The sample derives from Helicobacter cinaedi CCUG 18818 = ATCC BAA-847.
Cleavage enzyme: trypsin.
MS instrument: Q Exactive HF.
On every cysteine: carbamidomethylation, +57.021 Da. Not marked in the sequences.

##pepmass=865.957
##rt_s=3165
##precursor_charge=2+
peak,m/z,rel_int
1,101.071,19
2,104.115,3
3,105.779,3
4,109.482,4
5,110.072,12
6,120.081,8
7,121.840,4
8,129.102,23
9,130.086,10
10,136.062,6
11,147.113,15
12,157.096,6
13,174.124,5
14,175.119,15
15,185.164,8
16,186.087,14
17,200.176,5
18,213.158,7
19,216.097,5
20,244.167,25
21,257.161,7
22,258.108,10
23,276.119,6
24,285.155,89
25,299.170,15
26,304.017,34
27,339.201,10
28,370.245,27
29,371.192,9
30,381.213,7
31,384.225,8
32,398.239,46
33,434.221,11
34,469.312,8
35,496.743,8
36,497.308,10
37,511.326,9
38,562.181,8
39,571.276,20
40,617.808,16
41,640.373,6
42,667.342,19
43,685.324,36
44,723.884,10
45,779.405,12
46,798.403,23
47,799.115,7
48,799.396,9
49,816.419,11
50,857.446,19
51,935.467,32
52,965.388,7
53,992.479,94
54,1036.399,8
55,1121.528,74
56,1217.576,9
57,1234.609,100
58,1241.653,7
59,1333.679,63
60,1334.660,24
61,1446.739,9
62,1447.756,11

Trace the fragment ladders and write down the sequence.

The precursor ion at m/z 865.957 carries charge 2+, so its neutral mass is 1729.899 Da.

y series, C-terminal end first, starting from the mass of water plus a proton (19.018):
y1 175.119: +156.101 = R
y3 434.221: +259.102 = perhaps C(+57.02) + V, or M + Q (order unknown)
y4 571.276: +137.055 = H
y5 685.324: +114.048 = N
y6 798.403: +113.079 = L/I
y7 935.467: +137.064 = H
y8 992.479: +57.012 = G
y9 1121.528: +129.049 = E
y10 1234.609: +113.081 = L/I
y11 1333.679: +99.070 = V
Gap between the last y ion and the whole peptide (MH+): 397.23 = a stretch of undetermined residues

For the b series, read from the N-terminus and start from a proton (1.007):
b? 157.096: +156.089 = perhaps R, or G + V (order unknown)
b? 285.155: +128.059 = Q
b? 398.239: +113.084 = L/I
b? 497.308: +99.069 = V

What the steps support is (156.089 Da)QLVLEGHLNH(259.102 Da)R; they leave the rest open. Each L may be isoleucine.

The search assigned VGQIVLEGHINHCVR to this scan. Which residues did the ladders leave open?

- VG: calculated 156.090, observed 156.089
- C(cam)V: calculated 259.099, observed 259.102
The whole peptide comes to 1729.905 Da, against 1729.899 measured.

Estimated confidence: high, 99%
Peak annotations: 101.071: imm. Q | 110.072: imm. H | 129.102: a2 | 157.096: b2 | 175.119: y1 | 185.164: int IV-CO | 186.087: int GQ | 213.158: int IV | 257.161: a3 | 285.155: b3 | 299.170: int GQI | 370.245: a4 | 381.213: b4-NH3 | 398.239: b4 | 434.221: y3 | 469.312: a5 | 496.743: y8²⁺ | 497.308: b5 | 571.276: y4 | 617.808: y10²⁺ | 667.342: y11²⁺ | 685.324: y5 | 723.884: y12²⁺ | 779.405: y13-NH3²⁺ | 798.403: y6 | 816.419: y14²⁺ | 857.446: precursor-NH3²⁺ | 935.467: y7 | 992.479: y8 | 1121.528: y9 | 1217.576: y10-NH3 | 1234.609: y10 | 1333.679: y11